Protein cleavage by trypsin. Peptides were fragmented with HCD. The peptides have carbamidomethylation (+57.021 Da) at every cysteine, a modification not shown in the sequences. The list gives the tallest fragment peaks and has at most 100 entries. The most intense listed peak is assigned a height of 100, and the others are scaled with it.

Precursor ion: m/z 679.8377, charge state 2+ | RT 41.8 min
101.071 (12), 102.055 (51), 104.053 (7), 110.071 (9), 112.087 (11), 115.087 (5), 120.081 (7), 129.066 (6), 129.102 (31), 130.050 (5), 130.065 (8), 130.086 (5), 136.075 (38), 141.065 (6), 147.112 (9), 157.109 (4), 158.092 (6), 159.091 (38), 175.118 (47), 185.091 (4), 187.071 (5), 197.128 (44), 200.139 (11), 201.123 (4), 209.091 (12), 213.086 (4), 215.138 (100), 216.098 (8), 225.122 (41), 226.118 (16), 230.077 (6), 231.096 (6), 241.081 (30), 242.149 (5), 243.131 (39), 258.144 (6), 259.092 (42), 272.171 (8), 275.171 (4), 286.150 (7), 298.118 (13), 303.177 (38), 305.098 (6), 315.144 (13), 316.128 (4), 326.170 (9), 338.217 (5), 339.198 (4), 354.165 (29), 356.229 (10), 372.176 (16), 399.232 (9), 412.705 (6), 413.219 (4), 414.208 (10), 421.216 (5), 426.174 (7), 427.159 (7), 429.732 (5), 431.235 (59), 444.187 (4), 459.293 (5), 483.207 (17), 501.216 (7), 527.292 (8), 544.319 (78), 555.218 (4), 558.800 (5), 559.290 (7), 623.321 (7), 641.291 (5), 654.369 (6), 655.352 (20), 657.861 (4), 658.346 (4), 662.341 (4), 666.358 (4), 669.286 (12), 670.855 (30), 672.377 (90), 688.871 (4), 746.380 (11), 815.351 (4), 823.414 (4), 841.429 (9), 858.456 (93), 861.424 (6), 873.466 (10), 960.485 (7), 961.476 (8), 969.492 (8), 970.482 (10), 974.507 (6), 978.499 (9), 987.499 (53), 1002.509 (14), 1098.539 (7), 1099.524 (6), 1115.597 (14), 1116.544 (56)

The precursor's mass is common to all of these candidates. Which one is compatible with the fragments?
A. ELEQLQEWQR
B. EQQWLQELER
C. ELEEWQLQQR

C. Matched b and y ions per candidate: 6 for A, 1 for B and 13 for C.

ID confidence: 99%
Peak identities:
* 175.12 = y1 +R
* 303.18 = y2 +Q
* 431.24 = y3 +Q
* 544.32 = y4 +L
* 672.38 = y5 +Q
* 858.46 = y6 +W
* 429.73 = y6²⁺
* 987.50 = y7 +E
* 1116.54 = y8 +E
* 243.13 = b2 +EL
* 372.18 = b3 +E
* 501.22 = b4 +E
* 815.35 = b6 +WQ
* 157.11 = y1-H2O
* 158.09 = y1-NH3
* 286.15 = y2-NH3
* 414.21 = y3-NH3
* 527.29 = y4-NH3
* 655.35 = y5-NH3
* 841.43 = y6-NH3
* 421.22 = y6-NH3²⁺
* 969.49 = y7-H2O
* 1098.54 = y8-H2O
* 1099.52 = y8-NH3
* 225.12 = b2-H2O
* 354.17 = b3-H2O
* 483.21 = b4-H2O
* 669.29 = b5-H2O
* 102.06 = a1
* 215.14 = a2
* 231.10 = internal-EE-CO
* 241.08 = internal-EE-H2O
* 242.15 = internal-QL
* 259.09 = internal-EE
* 298.12 = internal-EW-H2O
* 315.14 = internal-WQ
* 316.13 = internal-EW
* 426.17 = internal-EWQ-H2O
* 444.19 = internal-EWQ
* 101.07 = imm. Q
* 112.09 = imm. R-NH3
* 159.09 = imm. W